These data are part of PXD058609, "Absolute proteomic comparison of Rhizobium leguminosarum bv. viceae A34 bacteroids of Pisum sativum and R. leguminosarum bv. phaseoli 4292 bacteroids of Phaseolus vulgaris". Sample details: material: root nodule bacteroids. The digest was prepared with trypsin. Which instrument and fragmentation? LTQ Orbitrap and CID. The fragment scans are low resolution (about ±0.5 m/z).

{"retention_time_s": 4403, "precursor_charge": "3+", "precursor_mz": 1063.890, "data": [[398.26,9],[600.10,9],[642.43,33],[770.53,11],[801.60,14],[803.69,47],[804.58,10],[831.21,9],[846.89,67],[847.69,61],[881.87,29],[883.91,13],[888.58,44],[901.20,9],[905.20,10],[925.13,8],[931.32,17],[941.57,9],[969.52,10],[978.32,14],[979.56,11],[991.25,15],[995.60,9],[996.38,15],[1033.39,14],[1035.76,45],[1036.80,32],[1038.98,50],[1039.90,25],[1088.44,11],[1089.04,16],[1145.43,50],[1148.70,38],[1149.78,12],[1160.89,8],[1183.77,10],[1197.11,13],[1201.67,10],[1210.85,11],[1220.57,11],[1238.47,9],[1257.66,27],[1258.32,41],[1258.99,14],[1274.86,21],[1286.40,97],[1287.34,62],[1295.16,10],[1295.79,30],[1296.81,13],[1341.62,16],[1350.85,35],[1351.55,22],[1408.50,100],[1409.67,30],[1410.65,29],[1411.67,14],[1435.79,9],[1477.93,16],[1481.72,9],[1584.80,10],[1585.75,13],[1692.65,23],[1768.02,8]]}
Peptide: AFGVDEGPGALVSEVRPGSPAANAGIQPGDVVR
Conf.: secure
Calculated monoisotopic mass: 3188.6214 Da
Bonds covered: 16 of 32
Order not fixed by the main ion series: A1-F2, G3-V4, P8-A10, P17-A22, N23-I26, P28-G29, D30-R33
Marked peaks:
1408.50 → y29^2+
1286.40 → y27^2+
1145.43 → y23^2+
1038.98 → y21^2+
803.69 → y17^2+
1350.85 → y28^2+
642.43 → y6
881.87 → y18^2+
1257.66 → y26^2+
1351.55 → b29^2+
1274.86 → b27^2+
931.32 → y19^2+
1089.04 → y22^2+
991.25 → y31^3+
996.38 → b11-H2O
1033.39 → b22^2+
770.53 → y7
1210.85 → b26^2+
1201.67 → b26-H2O^2+
1584.80 → b16
995.60 → y20^2+
901.20 → y28^3+ or b10